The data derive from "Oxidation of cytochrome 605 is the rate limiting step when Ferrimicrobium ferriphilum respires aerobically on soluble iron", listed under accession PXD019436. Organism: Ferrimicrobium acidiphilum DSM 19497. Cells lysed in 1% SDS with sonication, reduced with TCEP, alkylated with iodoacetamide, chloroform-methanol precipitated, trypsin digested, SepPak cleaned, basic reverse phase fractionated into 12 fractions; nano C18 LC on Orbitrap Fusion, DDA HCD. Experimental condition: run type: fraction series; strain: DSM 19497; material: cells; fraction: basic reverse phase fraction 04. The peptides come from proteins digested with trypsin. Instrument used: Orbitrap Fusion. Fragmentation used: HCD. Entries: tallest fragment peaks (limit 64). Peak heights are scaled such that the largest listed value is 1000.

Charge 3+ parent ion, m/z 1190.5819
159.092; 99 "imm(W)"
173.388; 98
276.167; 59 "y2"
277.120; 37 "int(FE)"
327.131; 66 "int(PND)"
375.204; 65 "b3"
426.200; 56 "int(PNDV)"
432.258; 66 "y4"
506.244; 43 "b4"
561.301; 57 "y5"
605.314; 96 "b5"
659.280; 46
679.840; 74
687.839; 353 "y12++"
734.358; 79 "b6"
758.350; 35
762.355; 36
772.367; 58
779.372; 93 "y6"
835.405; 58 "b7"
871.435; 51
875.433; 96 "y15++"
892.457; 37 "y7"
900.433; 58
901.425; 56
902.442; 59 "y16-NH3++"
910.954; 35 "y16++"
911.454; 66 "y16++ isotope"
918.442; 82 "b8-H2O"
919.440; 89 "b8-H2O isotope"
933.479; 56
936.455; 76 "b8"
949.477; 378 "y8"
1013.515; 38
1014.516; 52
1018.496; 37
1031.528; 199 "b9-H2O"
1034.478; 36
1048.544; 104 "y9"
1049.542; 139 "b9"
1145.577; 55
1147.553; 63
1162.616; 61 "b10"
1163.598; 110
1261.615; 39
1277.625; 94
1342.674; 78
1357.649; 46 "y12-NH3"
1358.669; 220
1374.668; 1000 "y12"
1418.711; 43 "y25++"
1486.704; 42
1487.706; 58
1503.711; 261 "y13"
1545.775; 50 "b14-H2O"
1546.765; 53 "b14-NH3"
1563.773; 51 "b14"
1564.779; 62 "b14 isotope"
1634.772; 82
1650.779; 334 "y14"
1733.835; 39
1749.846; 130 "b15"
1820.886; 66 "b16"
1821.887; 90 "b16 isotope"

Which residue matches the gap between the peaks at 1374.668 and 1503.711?
Spacing 129.043 -> glutamate (E), residue mass 129.043.

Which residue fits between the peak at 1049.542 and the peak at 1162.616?
Here the gap is 113.074, a match for leucine or isoleucine (L/I) with its residue mass of 113.084.

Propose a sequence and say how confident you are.
LFNMVETTILDGTQWAVFEPNDVGLW[Dioxidation]EGVTR (confidence 90%)

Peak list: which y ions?
y2, y4, y5, y6, y7, y8, y9, y12, y13, y14, y15, y16 and y25.